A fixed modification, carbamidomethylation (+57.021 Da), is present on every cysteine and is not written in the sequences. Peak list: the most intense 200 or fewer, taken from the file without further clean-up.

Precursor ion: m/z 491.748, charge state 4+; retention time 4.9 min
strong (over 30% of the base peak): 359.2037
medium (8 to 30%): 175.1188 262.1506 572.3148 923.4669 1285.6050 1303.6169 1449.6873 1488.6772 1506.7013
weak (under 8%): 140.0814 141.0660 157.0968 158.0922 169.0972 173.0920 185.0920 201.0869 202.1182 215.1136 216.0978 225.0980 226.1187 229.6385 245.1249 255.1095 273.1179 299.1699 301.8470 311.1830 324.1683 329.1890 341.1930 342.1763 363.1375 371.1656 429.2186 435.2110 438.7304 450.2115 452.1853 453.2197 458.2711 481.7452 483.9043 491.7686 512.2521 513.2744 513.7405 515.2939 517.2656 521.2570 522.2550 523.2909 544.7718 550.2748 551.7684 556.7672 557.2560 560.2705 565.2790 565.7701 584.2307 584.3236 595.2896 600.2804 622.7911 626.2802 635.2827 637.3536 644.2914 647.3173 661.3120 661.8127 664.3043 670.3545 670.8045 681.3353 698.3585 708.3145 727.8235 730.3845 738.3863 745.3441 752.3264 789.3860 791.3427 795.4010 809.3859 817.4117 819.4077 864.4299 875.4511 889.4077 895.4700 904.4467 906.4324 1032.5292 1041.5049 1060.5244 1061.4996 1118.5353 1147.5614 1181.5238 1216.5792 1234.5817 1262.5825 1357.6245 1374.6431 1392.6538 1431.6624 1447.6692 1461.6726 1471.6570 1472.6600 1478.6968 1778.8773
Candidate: NASRPTAPQHSSSAGGVPSR, probability 99%
Modifications: none | Elemental formula: C79H130N30O29 | Calculated monoisotopic mass: 1962.9620 Da | Matched intensity: 78% | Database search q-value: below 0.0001 | Source protein: LsmAD domain-containing protein (SMACR_04147, A0A8S8ZR90) | Neutral mass: 1962.963 Da | Order not fixed by the main ion series: N1-A2, P5-A7
Fragment matches: 157.0968 [int. GV] | 158.0922 [a2] | 169.0972 [int. AP] | 173.0920 [int. TA] | 175.1188 [y1] | 185.0920 [int. PS] | 215.1136 [b4²⁺] | 216.0978 [int. SAG] | 225.0980 [int. HS] | 226.1187 [int. PQ] | 229.6385 [y4²⁺] | 245.1249 [a3] | 255.1095 [b3-H2O] | 262.1506 [y2] | 273.1179 [b3] | 341.1930 [y3-H2O] | 342.1763 [y3-NH3] | 359.2037 [y3] | 429.2186 [b4] | 450.2115 [int. PQHS] | 458.2711 [y4] | 483.9043 [b15³⁺] | 512.2521 [y11-H2O²⁺] | 515.2939 [y5] | 521.2570 [y11²⁺] | 565.2790 [b11-H2O²⁺] | 565.7701 [b11-NH3²⁺] | 572.3148 [y6] | 661.3120 [b13²⁺] | 661.8127 [b13²⁺ 13C] | 681.3353 [b7-NH3] | 698.3585 [b7] | 730.3845 [y8] | 745.3441 [b16-NH3²⁺] | 795.4010 [b8] | 817.4117 [y9] | 895.4700 [a9] | 904.4467 [y10] | 906.4324 [b9-NH3] | 923.4669 [b9] | 1032.5292 [a10] | 1041.5049 [y11] | 1060.5244 [b10] | 1147.5614 [b11] | 1216.5792 [b12-H2O] | 1234.5817 [b12] | 1303.6169 [b13-H2O] | 1374.6431 [b14-H2O] | 1392.6538 [b14] | 1431.6624 [b15-H2O] | 1449.6873 [b15] | 1488.6772 [b16-H2O] | 1506.7013 [b16] | 1778.8773 [y18]

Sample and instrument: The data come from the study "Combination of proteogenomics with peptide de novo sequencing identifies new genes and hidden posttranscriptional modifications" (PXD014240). Organism(s): Sordaria macrospora. The sample: strain: R19027 (wild type); genotype: wild type; genome: PRJNA391581; material: mycelium; time: 7 days; medium: BMM liquid medium; method: trypsin digestion, pH 8. Proteolytic enzyme: trypsin.